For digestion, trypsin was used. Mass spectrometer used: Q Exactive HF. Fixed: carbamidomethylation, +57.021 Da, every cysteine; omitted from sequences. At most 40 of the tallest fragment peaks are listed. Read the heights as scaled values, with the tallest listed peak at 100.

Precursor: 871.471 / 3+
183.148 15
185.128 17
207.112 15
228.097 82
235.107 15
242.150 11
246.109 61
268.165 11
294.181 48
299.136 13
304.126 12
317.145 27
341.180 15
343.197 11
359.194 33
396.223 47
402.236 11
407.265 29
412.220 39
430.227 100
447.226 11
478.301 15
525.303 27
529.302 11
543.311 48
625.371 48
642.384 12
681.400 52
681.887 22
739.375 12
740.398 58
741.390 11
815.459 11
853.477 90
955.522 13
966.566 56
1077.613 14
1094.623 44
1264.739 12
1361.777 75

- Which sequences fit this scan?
  1. SSALAIVSFSSSNPGLQILDFALFK 99%

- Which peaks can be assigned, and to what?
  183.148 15 ?
185.128 17 AL internal
207.112 15 SF-CO internal
228.097 82 b3-H2O+
235.107 15 SF internal
242.150 11 LQ internal
246.109 61 b3+
268.165 11 PGL internal
294.181 48 y2+
299.136 13 SNP internal
304.126 12 ?
317.145 27 ?
341.180 15 b4-H2O+
343.197 11 SALA internal
359.194 33 b4+
396.223 47 PGLQ internal
402.236 11 a5+
407.265 29 y3+
412.220 39 b5-H2O+
430.227 100 b5+
447.226 11 LDFA internal
478.301 15 y4+
525.303 27 b6-H2O+
529.302 11 ?
543.311 48 b6+
625.371 48 y5+
642.384 12 b7+
681.400 52 y12++
681.887 22 ?
739.375 12 ?
740.398 58 y6+
741.390 11 ?
815.459 11 ?
853.477 90 y7+
955.522 13 ?
966.566 56 y8+
1077.613 14 y9-NH3+
1094.623 44 y9+
1264.739 12 y11+
1361.777 75 y12+

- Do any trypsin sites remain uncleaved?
  None present.

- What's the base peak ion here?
  m/z 430.227 = b5+; the first 5 residues (SSALA), charge 1+.